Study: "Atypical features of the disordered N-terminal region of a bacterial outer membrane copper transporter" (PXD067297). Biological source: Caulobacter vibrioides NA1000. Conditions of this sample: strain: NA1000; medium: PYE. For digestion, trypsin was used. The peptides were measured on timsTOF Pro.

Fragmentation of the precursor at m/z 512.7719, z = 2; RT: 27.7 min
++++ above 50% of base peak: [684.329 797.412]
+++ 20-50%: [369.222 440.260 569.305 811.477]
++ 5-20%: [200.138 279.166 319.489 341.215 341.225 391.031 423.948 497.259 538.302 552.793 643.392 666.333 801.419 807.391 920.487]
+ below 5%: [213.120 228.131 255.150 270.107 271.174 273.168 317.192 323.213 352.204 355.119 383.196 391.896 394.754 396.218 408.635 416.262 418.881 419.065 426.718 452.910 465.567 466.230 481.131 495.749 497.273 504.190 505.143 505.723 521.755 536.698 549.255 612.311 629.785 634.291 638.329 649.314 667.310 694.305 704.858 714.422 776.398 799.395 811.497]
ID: NLLDEAPPR (very strong)
Calculated monoisotopic mass: 1023.5349 Da | Mass error: -5.5 ppm | Bonds covered: 5 of 8 | Protein's organism: Caulobacter vibrioides | Observed mass: 1023.529 Da
Ion assignments: {"a2": 200.138, "b2": 228.131, "b3": 341.215, "y3": 369.222, "y4": 440.260, "y5": 569.305, "y6": 684.329, "y7": 797.412}